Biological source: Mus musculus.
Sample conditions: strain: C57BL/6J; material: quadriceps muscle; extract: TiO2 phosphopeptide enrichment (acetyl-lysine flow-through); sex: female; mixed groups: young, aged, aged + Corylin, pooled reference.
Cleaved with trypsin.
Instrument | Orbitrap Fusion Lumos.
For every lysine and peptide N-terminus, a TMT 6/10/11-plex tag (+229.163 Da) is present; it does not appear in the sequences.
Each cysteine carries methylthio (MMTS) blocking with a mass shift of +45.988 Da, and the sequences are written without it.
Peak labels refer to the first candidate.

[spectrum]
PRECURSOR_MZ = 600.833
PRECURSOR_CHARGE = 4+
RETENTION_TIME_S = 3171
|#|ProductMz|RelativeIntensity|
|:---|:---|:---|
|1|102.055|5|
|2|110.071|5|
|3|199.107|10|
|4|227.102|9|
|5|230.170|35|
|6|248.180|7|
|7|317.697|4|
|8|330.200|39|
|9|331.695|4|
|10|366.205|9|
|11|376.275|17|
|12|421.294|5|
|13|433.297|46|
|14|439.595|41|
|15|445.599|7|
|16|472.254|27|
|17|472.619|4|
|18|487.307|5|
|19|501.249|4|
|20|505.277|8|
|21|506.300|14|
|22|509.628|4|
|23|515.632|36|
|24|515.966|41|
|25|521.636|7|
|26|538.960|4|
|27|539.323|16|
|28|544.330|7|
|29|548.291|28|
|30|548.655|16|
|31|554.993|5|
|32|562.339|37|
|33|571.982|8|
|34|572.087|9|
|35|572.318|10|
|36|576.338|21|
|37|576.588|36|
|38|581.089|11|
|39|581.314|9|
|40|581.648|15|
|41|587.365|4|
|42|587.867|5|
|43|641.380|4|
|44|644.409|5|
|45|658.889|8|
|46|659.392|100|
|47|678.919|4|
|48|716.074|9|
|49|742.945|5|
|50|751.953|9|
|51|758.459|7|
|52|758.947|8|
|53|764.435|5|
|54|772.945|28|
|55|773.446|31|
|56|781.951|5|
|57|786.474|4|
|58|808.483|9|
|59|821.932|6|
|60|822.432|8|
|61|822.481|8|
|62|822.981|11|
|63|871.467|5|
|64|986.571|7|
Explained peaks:
102.055 imm E
199.107 int PE-CO
227.102 int PE
230.170 tag ion
330.200 y4++
331.695 b3++
366.205 b4-H3PO4++
376.275 y1+
433.297 y2+
472.254 b7+++
505.277 b8+++
544.330 y3-H2O+
548.291 b9+++
562.339 y3+
576.338 parent-H3PO4++++
576.588 parent-H3PO4++++ 13C
581.314 b10+++
581.648 b10+++ 13C
641.380 y4-H2O+
658.889 b7-H3PO4++
659.392 y4+
758.459 y5+
772.945 b9-H3PO4++
773.446 b9-H3PO4++ 13C
786.474 y10++
821.932 b9++
822.432 b9++ 13C
822.481 b10-H3PO4++
822.981 b10-H3PO4++ 13C
871.467 b10++
986.571 y7+
Putative IDs:
  FRES[Phospho]LKDVEVPEGK	very high
Mods: phosphorylation on S4 | Theoretical neutral mass: 2399.3070 Da | Share of listed intensity explained: 64% | Bond coverage: 9 of 13 | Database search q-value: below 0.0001 | Protein match: Obscurin (Obscn, A2AAJ9) | Stretches of unproven order: F1-E3, L5-D7